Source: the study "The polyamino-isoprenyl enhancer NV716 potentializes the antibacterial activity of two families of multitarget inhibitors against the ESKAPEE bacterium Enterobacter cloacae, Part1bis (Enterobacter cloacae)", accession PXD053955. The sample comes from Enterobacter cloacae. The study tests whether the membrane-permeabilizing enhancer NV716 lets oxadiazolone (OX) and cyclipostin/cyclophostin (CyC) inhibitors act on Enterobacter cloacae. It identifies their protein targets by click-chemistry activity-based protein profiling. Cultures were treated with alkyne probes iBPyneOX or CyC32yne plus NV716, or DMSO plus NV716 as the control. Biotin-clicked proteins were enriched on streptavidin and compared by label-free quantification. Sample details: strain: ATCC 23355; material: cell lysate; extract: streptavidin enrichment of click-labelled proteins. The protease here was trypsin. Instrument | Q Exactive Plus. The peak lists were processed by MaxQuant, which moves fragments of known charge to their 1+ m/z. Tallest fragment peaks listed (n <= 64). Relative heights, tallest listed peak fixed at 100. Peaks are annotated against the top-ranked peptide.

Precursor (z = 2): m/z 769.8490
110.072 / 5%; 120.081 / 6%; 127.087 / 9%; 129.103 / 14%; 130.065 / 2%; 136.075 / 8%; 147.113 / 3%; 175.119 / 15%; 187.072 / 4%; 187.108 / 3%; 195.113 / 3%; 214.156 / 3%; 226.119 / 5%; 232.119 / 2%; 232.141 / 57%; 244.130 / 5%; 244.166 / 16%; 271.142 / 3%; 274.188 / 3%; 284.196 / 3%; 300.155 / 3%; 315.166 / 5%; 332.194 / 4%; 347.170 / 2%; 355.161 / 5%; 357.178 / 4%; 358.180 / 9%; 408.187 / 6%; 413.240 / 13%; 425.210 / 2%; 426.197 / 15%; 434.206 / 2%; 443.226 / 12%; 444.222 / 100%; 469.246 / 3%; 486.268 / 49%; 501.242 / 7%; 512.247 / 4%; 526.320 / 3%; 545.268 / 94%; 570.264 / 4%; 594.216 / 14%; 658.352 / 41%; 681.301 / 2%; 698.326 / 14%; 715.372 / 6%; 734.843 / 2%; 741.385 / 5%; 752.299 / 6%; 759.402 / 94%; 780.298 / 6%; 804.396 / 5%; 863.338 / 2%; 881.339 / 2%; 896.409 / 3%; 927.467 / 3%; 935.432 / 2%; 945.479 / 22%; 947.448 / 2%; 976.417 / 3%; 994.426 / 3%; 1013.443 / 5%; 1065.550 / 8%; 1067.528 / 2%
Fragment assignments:
175.119  y1 +R
232.141  y2 +G
347.170  y3 +D
444.222  y4 +P
545.268  y5 +T
658.352  y6 +L
759.402  y7 +T
945.479  y8 +W
244.130  b2 +KD
315.166  b3 +A
443.226  b4 +Q
594.216  b5 +C[Trioxidation]
780.298  b6 +W
881.339  b7 +T
994.426  b8 +L
741.385  y7-H2O
927.467  y8-H2O
226.119  b2-H2O
425.210  b4-H2O
426.197  b4-NH3
863.338  b7-H2O
976.417  b8-H2O
752.299  a6
187.072  int DA
413.240  int TLTP
First choice: KDAQC[Trioxidation]WTLTPDGR - fairly high, 90%
Elemental formula: C63H99N19O24S
Monoisotopic mass: 1537.6831 Da
Matched intensity: 69%
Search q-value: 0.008
Observed mass: 1537.683 Da